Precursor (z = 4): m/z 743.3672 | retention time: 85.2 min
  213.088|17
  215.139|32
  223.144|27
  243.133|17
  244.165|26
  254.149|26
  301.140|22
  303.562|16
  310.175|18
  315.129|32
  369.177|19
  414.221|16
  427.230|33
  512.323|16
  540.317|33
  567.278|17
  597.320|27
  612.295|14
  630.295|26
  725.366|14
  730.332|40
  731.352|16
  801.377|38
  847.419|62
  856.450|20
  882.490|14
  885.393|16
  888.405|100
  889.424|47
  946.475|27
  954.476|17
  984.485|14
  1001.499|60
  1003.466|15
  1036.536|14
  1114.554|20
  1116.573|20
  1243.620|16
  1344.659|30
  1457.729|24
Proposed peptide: AQDLGDTTTLEDPGVITEILSAYQEYK
Conf.: high
Runners-up: nothing close
PTMs: none
Elemental formula: C130H204N30O49
Monoisotopic mass: 2969.4393 Da
Matched peaks: 310.175 y2 | 567.278 y4 | 730.332 y5 | 801.377 y6 | 888.405 y7 | 1001.499 y8 | 1243.620 y10 | 1344.659 y11 | 1457.729 y12 | 315.129 b3 | 885.393 b9-H2O | 254.149 internal PGV | 369.177 internal DPGV | 597.320 internal PGVITE

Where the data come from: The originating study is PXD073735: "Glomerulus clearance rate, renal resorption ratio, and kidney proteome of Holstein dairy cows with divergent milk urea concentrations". The sample comes from Bos taurus. Conditions of this sample: strain: German Holstein; material: kidney cortex and medulla; medium: total mixed ration, 15% crude protein. The peptides come from proteins digested with trypsin. The mass spectrometer was Q Exactive HF.